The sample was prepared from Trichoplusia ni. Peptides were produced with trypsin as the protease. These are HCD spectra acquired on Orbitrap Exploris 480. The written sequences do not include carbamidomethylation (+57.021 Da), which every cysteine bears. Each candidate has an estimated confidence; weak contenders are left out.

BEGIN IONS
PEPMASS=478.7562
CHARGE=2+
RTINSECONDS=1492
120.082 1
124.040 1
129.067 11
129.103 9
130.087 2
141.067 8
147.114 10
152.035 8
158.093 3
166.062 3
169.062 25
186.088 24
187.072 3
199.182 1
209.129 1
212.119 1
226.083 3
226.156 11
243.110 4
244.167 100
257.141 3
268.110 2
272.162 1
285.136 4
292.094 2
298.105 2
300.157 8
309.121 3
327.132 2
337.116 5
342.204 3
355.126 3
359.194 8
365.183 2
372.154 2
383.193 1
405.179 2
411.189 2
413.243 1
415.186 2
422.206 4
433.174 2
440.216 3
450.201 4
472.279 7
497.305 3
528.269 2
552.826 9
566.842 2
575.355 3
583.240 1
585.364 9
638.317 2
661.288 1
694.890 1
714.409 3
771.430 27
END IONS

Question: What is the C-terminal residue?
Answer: K, lysine.

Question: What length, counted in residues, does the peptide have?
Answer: 9 amino acid residues.

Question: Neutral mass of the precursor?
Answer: The neutral mass is 955.498 Da, from (m/z − 1.00728) × 2.

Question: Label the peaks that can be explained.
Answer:
| m/z | ion |
|---|---|
| 147.114 | y1 |
| 244.167 | y2 |
| 359.194 | y3 |
| 472.279 | y4 |
| 585.364 | y5 |
| 714.409 | y6 |
| 771.430 | y7 |
| 186.088 | b2 |
| 243.110 | b3 |
| 372.154 | b4 |
| 129.103 | y1-18 |
| 130.087 | y1-17 |
| 226.156 | y2-18 |
| 169.062 | b2-17 |
| 226.083 | b3-17 |
| 355.126 | b4-17 |
| 158.093 | a2 |
| 187.072 | int. GE |
| 300.157 | int. GEI |
| 342.204 | int. IID |
| 413.243 | int. GEII |

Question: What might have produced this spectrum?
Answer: GQGEIIDPK (0.99)

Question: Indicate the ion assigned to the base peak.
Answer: m/z 244.167, ion y2, the last 2 residues (PK), charge 1+.

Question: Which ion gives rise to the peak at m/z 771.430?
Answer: The ion at m/z 771.430 is y7, corresponding to the last 7 residues (GEIIDPK), charge 1+.